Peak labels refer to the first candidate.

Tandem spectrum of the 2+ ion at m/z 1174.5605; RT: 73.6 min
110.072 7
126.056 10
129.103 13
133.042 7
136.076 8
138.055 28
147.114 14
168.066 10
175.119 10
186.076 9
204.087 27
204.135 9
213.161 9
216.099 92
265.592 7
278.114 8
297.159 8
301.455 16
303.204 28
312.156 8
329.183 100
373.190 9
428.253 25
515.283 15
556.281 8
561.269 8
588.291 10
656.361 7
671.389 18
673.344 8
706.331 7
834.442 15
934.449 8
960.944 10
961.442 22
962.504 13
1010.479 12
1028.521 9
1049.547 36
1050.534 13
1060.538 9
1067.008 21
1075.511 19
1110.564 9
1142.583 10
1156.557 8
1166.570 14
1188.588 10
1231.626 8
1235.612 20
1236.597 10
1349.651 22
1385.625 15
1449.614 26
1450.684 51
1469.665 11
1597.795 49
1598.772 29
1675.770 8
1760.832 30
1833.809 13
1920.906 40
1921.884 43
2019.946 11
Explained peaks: 129.103 (y1-H2O), 133.042 (C(cam) immonium), 136.076 (Y immonium), 147.114 (y1), 204.135 (y2), 213.161 (internal-LV), 216.099 (b2), 303.204 (y3), 312.156 (b3-NH3), 329.183 (b3), 373.190 (internal-LVC[Carbamidomethyl]), 428.253 (b4), 515.283 (y5), 588.291 (b5), 671.389 (y6), 834.442 (y7), 960.944 (y15²⁺), 961.442 (y15²⁺+i), 962.504 (y8), 1010.479 (y16²⁺), 1049.547 (y9), 1067.008 (y17²⁺), 1235.612 (y10), 1349.651 (y11), 1450.684 (y12), 1597.795 (y13), 1760.832 (y14), 1833.809 (b14), 1920.906 (y15), 2019.946 (y16)
Proposed peptide: SQLVC[Carbamidomethyl]YFTNWSQYRPDVGK - 0.99
Share of listed intensity explained: 63%; Cleavages seen: 16 of 18; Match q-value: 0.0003; Protein match: chitinase (chia.6, F1QJL0); Position in protein: 21-39; Residues whose order the peaks leave open: S1-Q2, P15-D16

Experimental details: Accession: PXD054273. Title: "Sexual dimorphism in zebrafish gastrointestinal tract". The sample was obtained from Danio rerio. Sample conditions: material: gastrointestinal tract. The protease here was trypsin. For these measurements the instrument was Q Exactive HF and fragmentation was done by HCD.